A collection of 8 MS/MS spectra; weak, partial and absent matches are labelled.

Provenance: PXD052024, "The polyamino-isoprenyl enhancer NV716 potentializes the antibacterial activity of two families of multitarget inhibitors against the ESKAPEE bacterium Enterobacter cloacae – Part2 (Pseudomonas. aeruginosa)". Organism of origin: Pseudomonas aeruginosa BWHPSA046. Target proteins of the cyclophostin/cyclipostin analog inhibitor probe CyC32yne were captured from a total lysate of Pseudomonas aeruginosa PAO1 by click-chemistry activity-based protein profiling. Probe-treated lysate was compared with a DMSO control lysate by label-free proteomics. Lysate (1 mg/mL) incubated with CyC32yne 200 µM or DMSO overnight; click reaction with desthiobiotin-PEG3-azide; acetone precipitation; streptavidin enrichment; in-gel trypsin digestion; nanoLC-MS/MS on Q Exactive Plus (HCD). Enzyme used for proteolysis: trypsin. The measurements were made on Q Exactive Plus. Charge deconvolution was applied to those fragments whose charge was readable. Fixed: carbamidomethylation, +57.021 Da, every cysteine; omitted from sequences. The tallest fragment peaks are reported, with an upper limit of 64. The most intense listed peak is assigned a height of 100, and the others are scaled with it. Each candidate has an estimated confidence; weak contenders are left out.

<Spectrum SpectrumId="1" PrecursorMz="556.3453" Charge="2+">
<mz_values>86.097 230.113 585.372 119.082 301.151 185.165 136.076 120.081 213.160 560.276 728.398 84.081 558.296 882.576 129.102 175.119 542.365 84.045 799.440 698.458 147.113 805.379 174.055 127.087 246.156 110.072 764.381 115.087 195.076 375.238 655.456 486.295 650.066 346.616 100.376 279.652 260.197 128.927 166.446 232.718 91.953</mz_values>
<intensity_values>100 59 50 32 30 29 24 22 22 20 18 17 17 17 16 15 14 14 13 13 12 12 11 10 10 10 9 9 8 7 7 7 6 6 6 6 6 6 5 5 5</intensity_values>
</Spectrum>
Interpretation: TQAILPLK[+43.0058]GK, 0.90
Mods: carbamylation on K8 | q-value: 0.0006
Explained peaks:
147.113 y1
375.238 y3
585.372 y5
698.458 y6
882.576 y8
230.113 b2
301.151 b3
129.102 y1-H2O
84.045 Q-NH3 immonium
84.081 K-NH3 immonium
86.097 L/I immonium

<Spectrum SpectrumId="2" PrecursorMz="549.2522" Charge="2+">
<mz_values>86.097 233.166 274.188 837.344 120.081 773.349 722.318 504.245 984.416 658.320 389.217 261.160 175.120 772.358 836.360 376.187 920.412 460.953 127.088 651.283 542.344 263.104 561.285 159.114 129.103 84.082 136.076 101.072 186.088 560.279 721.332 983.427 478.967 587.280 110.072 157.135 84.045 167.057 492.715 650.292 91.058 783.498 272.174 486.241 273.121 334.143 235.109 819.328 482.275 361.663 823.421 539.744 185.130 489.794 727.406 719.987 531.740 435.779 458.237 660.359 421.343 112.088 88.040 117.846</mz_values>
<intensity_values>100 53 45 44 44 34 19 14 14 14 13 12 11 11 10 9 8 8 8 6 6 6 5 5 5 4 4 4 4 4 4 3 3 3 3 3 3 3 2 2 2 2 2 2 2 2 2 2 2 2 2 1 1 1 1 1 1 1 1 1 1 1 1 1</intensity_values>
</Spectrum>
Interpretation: IFDAM[+15.9949]N[+0.9840]DVR, 0.99
Mods: oxidation on M5 and deamidation on N6 | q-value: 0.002
Explained peaks:
175.120 y1
274.188 y2
389.217 y3
504.245 y4
651.283 y5
722.318 y6
361.663 y6++
837.344 y7
984.416 y8
492.715 y8++
261.160 b2
376.187 b3
587.280 y5-CH4SO
658.320 y6-CH4SO
773.349 y7-CH4SO
819.328 y7-H2O
920.412 y8-CH4SO
233.166 a2
235.109 int FD-CO
263.104 int FD
334.143 int FDA
86.097 L/I immonium
88.040 D immonium
112.088 R-NH3 immonium
120.081 F immonium

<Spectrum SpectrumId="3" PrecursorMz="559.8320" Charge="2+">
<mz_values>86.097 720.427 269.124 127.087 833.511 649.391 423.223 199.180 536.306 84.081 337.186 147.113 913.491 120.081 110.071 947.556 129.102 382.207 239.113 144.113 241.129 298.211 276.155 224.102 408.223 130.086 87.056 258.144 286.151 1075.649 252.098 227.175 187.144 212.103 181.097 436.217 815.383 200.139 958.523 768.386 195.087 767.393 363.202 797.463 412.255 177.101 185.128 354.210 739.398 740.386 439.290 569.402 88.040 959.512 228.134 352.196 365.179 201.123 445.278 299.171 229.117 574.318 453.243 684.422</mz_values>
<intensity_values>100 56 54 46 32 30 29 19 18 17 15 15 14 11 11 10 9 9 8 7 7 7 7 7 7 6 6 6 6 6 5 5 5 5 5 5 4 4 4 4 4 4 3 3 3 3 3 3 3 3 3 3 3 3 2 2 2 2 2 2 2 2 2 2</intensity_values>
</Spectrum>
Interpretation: K[+43.0058]NIALIFEK, 0.90
Mods: carbamylation on K1
Explained peaks:
147.113 y1
276.155 y2
423.223 y3
536.306 y4
649.391 y5
720.427 y6
833.511 y7
947.556 y8
286.151 b2
129.102 y1-H2O
130.086 y1-NH3
258.144 y2-H2O
269.124 b2-NH3
382.207 b3-NH3
453.243 b4-NH3
144.113 a1
185.128 int IA
199.180 int LI-CO
200.139 int NI-CO
227.175 int LI
228.134 int NI
298.211 int IAL
299.171 int NIA
412.255 int NIAL
445.278 int ALIF
84.081 K-NH3 immonium
86.097 L/I immonium
87.056 N immonium
120.081 F immonium

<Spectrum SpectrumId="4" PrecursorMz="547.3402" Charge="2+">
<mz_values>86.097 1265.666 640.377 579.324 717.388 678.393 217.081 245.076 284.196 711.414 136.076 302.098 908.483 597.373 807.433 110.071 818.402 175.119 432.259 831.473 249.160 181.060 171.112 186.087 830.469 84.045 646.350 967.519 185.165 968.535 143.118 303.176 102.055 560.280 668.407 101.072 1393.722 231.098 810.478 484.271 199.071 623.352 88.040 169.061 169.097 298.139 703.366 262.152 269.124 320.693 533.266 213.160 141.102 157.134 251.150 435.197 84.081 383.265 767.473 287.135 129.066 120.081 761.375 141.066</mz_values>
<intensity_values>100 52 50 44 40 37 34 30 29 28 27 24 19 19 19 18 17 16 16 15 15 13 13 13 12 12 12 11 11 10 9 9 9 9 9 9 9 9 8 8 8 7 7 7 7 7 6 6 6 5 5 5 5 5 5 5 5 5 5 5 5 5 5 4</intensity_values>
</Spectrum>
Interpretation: GLIVAPPK[+43.0058]AGK, 0.25; alternatively GLIVAPPKAGK[+43.0058], 0.10
Too few site-determining ions to place the modification firmly.
Explained peaks, assuming the first:
640.377 y6
320.693 y6++
711.414 y7
810.478 y8
171.112 b2
284.196 b3
383.265 b4
623.352 y6-NH3
143.118 a2
84.081 K-NH3 immonium
86.097 L/I immonium

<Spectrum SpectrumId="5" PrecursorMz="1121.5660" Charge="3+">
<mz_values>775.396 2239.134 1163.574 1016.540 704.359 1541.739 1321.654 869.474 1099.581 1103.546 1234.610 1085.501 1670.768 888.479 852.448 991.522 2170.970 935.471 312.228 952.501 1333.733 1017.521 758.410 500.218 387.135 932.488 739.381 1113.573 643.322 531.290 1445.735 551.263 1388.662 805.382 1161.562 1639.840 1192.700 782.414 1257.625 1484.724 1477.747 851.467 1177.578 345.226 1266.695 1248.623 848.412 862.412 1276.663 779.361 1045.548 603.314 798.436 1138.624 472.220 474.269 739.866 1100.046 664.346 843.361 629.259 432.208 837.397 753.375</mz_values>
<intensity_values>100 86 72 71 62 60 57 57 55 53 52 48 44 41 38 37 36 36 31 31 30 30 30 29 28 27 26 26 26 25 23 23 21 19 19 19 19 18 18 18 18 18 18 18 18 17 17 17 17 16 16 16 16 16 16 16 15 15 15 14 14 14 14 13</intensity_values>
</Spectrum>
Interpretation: VVIVGNSEAPILPECIEGYSAM[+15.9949]GALATEEGLR via the M+1 peak, 0.99
Mods: oxidation on M22 | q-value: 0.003
Explained peaks:
345.226 y3
474.269 y4
603.314 y5
704.359 y6
775.396 y7
888.479 y8
1016.540 y10
1163.574 y11
1234.610 y12
1321.654 y13
1484.724 y14
1541.739 y15
1670.768 y16
1085.501 y20++
312.228 b3
798.436 b8
869.474 b9
1192.700 b12
1099.581 y11-CH4SO
851.467 b9-H2O
852.448 b9-NH3
387.135 int PEC
500.218 int LPEC
629.259 int PECIE

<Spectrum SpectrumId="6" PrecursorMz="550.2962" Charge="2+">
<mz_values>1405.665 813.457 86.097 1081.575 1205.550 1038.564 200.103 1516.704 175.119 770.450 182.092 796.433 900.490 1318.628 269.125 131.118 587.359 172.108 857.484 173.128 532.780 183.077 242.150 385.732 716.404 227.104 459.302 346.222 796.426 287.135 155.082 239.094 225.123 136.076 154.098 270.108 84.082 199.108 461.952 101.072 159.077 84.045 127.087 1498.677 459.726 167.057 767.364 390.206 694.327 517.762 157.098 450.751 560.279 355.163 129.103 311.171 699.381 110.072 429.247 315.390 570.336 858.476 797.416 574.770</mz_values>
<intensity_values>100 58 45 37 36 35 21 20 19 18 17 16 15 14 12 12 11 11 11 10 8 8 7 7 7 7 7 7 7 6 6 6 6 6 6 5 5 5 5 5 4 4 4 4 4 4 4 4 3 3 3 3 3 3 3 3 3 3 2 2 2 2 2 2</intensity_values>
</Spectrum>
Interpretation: QASPEQIK[+43.0058]R, 0.90
Mods: carbamylation on K8 | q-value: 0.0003
Explained peaks:
175.119 y1
346.222 y2
459.302 y3
587.359 y4
716.404 y5
813.457 y6
900.490 y7
450.751 y7++
200.103 b2
287.135 b3
570.336 y4-NH3
699.381 y5-NH3
796.433 y6-NH3
182.092 b2-H2O
183.077 b2-NH3
269.125 b3-H2O
270.108 b3-NH3
101.072 a1
172.108 a2
355.163 int PEQ
84.045 E-H2O immonium
86.097 L/I immonium

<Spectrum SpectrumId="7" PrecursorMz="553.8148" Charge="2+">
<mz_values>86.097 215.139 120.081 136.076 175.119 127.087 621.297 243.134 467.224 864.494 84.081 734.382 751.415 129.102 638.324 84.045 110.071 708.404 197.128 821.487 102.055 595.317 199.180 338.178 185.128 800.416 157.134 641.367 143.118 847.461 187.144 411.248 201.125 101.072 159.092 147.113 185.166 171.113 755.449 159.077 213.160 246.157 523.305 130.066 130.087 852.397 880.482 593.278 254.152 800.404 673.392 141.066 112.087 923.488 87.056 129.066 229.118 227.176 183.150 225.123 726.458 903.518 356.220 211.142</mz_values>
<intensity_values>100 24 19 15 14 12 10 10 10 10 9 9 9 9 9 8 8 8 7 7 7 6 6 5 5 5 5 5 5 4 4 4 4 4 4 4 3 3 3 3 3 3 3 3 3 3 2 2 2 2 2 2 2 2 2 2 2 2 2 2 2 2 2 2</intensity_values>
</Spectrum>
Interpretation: ELLLK[+43.0058]EYR, 0.90
Mods: carbamylation on K5 | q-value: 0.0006
Explained peaks:
175.119 y1
338.178 y2
467.224 y3
638.324 y4
751.415 y5
864.494 y6
243.134 b2
356.220 b3
621.297 y4-NH3
734.382 y5-NH3
847.461 y6-NH3
225.123 b2-H2O
102.055 a1
215.139 a2
199.180 int LL-CO
227.176 int LL
84.045 E-H2O immonium
86.097 L/I immonium
112.087 R-NH3 immonium
136.076 Y immonium

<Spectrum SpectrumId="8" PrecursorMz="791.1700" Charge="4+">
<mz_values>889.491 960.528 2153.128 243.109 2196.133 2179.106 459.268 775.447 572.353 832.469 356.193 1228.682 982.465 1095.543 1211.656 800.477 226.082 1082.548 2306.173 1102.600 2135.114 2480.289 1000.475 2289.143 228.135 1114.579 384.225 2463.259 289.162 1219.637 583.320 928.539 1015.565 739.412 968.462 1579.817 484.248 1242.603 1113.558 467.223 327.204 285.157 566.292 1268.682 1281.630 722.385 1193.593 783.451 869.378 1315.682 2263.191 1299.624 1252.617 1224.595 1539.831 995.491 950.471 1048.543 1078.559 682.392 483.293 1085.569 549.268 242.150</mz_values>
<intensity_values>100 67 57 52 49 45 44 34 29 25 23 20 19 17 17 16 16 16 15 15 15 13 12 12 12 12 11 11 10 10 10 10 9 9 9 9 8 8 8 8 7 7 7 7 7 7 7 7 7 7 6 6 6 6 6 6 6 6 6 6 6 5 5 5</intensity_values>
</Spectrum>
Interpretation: NQIGAVVGVQPFGGHGLSGTGPK[+43.0058]AGGPNYLLR, 0.40
Explained peaks:
775.447 y6
832.469 y7
889.491 y8
960.528 y9
1228.682 y11
722.385 y14++
2196.133 y22
2480.289 y25
243.109 b2
356.193 b3
484.248 b5
583.320 b6
682.392 b7
739.412 b8
1211.656 y11-NH3
1268.682 y12-NH3
2179.106 y22-NH3
2306.173 y23-H2O
2463.259 y25-NH3
226.082 b2-NH3
467.223 b5-NH3
566.292 b6-NH3
228.135 int VQ
242.150 int QI
285.157 int GVQ
327.204 int GAVV
384.225 int VGVQ